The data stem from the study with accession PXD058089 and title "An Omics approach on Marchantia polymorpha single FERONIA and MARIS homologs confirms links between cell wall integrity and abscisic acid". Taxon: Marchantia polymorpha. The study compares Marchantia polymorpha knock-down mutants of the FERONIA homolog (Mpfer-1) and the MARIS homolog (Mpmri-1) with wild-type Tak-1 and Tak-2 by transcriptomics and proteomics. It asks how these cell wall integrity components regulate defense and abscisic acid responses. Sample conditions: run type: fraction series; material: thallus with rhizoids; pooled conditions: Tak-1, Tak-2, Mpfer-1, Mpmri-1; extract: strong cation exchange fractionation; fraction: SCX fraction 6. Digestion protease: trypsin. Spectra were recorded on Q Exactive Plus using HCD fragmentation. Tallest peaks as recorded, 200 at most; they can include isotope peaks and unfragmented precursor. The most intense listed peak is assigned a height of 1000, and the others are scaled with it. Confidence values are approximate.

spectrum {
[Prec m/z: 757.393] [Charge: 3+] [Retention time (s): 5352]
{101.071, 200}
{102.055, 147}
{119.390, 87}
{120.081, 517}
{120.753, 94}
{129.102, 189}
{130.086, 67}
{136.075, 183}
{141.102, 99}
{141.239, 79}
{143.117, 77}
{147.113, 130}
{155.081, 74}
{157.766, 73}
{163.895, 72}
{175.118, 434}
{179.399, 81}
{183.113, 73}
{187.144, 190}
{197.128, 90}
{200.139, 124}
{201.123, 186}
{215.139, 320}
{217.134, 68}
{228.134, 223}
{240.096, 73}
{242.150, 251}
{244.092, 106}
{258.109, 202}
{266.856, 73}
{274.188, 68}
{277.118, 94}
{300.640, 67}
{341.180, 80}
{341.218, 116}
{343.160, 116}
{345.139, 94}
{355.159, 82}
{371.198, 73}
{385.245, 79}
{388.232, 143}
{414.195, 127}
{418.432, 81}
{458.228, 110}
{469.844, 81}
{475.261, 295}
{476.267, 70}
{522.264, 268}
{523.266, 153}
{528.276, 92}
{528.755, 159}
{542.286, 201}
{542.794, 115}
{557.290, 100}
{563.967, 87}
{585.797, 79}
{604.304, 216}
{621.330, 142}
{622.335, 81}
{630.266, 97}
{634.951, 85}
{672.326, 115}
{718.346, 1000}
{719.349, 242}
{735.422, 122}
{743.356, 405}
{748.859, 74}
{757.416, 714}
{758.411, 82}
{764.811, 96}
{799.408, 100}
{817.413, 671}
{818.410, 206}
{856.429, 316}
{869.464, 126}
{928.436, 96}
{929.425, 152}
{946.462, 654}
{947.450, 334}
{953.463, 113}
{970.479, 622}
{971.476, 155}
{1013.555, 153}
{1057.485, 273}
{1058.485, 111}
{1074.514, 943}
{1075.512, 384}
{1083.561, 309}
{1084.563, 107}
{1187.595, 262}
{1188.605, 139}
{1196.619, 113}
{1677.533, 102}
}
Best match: ITDQVDAINLLQEVNESNVR, probability 99%
PTMs: none
Chemical formula: C95H160N28O36
Theoretical neutral mass: 2269.1550 Da
Bonds covered: 17 of 19
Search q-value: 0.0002
Species: Marchantia polymorpha
Measured neutral mass: 2269.157 Da
Interpreted peaks: {"101.071": "imm(Q)", "102.055": "imm(E)", "175.118": "y1", "187.144": "a2", "197.128": "b2-H2O", "200.139": "int(QV-CO)", "215.139": "b2", "228.134": "int(QV)", "240.096": "int(QE-H2O)", "242.150": "int(LQ)", "244.092": "int(DQ)", "258.109": "int(QE)", "274.188": "y2", "341.218": "int(INL)", "343.160": "int(DQV)", "345.139": "int(TDQ)", "371.198": "y3-NH3", "388.232": "y3", "414.195": "int(QVDA)", "458.228": "b4", "475.261": "y4", "476.267": "y4+i", "528.755": "y9-H2O²⁺", "557.290": "b5", "585.797": "y10-NH3²⁺", "604.304": "y5", "672.326": "b6", "718.346": "y6", "719.349": "y6+i", "743.356": "b7", "799.408": "y7-H2O", "817.413": "y7", "818.410": "y7+i", "856.429": "b8", "928.436": "y8-H2O", "929.425": "y8-NH3", "946.462": "y8", "953.463": "b9-NH3", "970.479": "b9", "971.476": "b9+i", "1057.485": "y9-NH3", "1058.485": "y9-NH3+i", "1074.514": "y9", "1075.512": "y9+i", "1083.561": "b10", "1084.563": "b10+i", "1187.595": "y10", "1188.605": "y10+i"}